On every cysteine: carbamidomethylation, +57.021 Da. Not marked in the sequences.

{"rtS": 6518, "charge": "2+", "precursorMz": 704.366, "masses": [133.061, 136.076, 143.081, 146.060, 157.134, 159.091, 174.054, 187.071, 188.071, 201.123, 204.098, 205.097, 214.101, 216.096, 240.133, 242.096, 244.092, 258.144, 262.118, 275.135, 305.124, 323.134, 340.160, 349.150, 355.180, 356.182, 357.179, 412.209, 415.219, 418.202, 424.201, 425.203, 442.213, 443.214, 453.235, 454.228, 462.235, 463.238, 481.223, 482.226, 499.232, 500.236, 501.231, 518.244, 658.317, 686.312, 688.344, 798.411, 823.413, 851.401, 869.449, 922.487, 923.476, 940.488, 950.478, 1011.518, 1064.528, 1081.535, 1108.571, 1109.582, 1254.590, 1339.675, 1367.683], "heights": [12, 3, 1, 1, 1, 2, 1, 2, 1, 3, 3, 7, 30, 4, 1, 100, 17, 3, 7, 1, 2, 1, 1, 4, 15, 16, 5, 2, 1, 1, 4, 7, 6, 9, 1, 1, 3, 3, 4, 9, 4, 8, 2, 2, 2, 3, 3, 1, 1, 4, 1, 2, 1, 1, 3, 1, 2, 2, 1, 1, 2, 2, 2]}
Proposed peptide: ALDPAAAAYLFQ(deam)R, probability 70% or something unlisted, probability 30%
Neutral mass: 1406.717 Da
Peak annotations: {"imm(Y)": 136.076, "a2": 157.134, "y8-NH3(2+)": 462.235, "y6": 798.411, "y7": 869.449, "y8": 940.488, "y9": 1011.518, "y10": 1108.571, "y10+i": 1109.582}

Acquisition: Proteins were proteolysed with trypsin. Fragmentation was carried out by HCD.